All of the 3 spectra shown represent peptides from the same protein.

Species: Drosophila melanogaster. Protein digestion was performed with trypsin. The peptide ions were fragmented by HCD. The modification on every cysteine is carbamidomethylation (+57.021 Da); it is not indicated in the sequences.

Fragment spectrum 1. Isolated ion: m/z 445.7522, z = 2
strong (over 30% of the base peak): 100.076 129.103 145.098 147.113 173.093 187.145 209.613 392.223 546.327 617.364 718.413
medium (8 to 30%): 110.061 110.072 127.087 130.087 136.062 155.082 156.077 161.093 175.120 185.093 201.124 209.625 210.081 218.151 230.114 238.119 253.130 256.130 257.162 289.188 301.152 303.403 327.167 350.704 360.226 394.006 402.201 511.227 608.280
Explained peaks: y1 = 147.113 | y2 = 218.151 | y3 = 289.188 | y4 = 360.226 | y6 = 546.327 | y7 = 617.364 | y8 = 718.413 | b2 = 173.093 | y1-H2O = 129.103 | y1-NH3 = 130.087 | y2-NH3 = 201.124 | y8-H2O²⁺ = 350.704 | b2-H2O = 155.082 | b3-H2O = 256.130 | b4-H2O = 327.167 | a2 = 145.098 | internal-SAA = 230.114 | internal-SAAA = 301.152
ID: ATTAVSAAAK (firm, 99%)

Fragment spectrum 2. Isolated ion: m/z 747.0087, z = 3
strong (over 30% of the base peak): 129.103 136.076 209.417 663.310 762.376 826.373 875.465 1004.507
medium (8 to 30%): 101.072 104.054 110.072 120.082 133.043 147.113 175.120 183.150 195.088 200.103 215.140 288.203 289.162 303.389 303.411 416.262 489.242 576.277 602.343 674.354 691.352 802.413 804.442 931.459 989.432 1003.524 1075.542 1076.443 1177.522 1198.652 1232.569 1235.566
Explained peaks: y1 = 175.120 | y2 = 289.162 | y4 = 489.242 | y5 = 576.277 | y6 = 663.310 | y7 = 826.373 | y8 = 989.432 | y10 = 1177.522 | b6 = 674.354 | b7 = 802.413 | b8 = 931.459 | b11-H2O = 1232.569 | imm Q = 101.072 | imm M = 104.054 | imm Y = 136.076
ID: KLDSMVQEMTSYYSSAENR (firm, 99%)
Looks chimeric with: GHPLGATGLAQCAELCWQLR (3+, m/z 746.71): b2 = 195.088 | y2 = 288.203 | y3 = 416.262 | y4 = 602.343 | b8 = 691.352 | y5 = 762.376 | b9 = 804.442 | y7 = 1004.507 | y8 = 1075.542 | y9 = 1235.566

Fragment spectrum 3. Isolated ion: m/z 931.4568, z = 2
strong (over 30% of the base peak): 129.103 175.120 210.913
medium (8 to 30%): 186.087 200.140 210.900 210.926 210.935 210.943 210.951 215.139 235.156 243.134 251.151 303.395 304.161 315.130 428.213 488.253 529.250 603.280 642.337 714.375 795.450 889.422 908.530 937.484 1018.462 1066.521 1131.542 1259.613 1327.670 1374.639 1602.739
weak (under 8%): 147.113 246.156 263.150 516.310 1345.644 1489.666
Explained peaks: y1 = 175.120 | y4 = 516.310 | y7 = 889.422 | y8 = 1018.462 | y9 = 1131.542 | y10 = 1259.613 | y11 = 1374.639 | y12 = 1489.666 | y13 = 1602.739 | b4 = 488.253 | b5 = 603.280
ID: KMLDDQIEEDEELVR (good, 90%)

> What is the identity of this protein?
Tudor and KH domain-containing protein homolog (papi, Q9VQ91).

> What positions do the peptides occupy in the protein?
KMLDDQIEEDEELVR (197-211), KLDSMVQEMTSYYSSAENR (285-303), ATTAVSAAAK (431-440).

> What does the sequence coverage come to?
8% (44 of 576 residues).